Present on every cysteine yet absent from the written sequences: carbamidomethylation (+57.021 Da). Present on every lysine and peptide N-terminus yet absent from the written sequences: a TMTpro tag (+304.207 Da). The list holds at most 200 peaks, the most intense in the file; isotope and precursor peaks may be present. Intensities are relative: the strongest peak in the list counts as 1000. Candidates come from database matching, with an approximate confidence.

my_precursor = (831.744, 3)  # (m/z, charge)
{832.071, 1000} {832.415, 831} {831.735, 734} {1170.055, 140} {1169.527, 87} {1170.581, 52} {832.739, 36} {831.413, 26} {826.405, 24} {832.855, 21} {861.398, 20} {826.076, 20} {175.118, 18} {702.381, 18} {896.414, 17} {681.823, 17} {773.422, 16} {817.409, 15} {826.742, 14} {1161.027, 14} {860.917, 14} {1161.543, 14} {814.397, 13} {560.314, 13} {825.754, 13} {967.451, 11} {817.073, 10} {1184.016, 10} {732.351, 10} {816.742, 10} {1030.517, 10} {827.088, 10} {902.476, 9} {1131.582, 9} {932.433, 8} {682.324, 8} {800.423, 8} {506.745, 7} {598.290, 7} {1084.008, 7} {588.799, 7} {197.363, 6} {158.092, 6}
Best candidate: SQREGQGEGETQEAAAATAAAR [90%]
Chemical formula: C93[13C]7H166N32[15N]2O40 | Calculated monoisotopic mass: 2492.2176 Da | Explained intensity: 8% | Backbone bonds with an ion: 8 of 21 | Source protein: Epiplakin (EPPK1, P58107) | Precursor neutral mass: 2492.210 Da | Order not fixed by the main ion series: S1-E8, G9-E10, A17-A21
Explained peaks: 175.12 (y1) | 560.31 (y6) | 702.38 (y8) | 773.42 (y9) | 902.48 (y10) | 1030.52 (y11) | 1131.58 (y12) | 588.80 (b8²⁺) | 681.82 (b10²⁺) | 732.35 (b11²⁺) | 860.92 (b13²⁺) | 896.41 (b14²⁺) | 967.45 (b16²⁺) | 158.09 (y1-NH3) | 825.75 (parent-H2O³⁺) | 826.08 (parent-NH3³⁺) | 682.32 (b10²⁺ M+1) | 826.41 (parent-NH3³⁺ M+1) | 826.74 (parent-NH3³⁺ M+2)

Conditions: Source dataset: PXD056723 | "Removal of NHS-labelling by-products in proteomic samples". The study covers Homo sapiens and Bos taurus. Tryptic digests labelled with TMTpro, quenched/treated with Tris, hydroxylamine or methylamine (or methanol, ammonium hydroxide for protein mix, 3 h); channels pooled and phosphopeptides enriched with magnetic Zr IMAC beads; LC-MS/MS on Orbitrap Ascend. Experimental condition: strain: Expi293; material: cell line tryptic peptides; treatment: Tris quench. The digestion used trypsin. Recorded with HCD fragmentation (instrument: Orbitrap Ascend).